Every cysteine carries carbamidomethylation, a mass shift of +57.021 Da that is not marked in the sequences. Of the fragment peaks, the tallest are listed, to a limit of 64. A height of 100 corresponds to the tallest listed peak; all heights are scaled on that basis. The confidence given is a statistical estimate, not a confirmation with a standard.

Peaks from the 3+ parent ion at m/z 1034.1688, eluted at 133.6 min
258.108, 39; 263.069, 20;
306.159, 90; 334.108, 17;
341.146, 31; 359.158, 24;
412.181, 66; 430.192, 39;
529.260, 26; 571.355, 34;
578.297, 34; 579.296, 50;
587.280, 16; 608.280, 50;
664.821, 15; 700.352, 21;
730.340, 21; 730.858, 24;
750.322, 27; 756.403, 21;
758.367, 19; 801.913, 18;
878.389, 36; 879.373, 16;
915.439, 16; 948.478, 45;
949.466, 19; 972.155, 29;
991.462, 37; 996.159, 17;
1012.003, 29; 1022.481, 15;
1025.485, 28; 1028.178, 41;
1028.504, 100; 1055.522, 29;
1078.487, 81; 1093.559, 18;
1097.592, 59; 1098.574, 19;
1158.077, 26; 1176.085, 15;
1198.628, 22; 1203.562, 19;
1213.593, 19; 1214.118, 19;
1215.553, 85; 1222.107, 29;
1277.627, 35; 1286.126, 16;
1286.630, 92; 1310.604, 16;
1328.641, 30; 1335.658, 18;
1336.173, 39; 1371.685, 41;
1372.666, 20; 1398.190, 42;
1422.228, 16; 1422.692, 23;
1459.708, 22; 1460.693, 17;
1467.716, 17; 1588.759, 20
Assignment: not identified
Measured neutral mass: 3099.485 Da

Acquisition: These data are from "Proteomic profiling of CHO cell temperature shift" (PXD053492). The origin of the sample is Cricetulus griseus. Sample conditions: strain: CHO-K1 (monoclonal antibody producing); material: cells; medium: SFM-II; treatment: 37 °C (no shift). Digestion protease: trypsin. Fragmentation: HCD; instrument: Orbitrap Eclipse.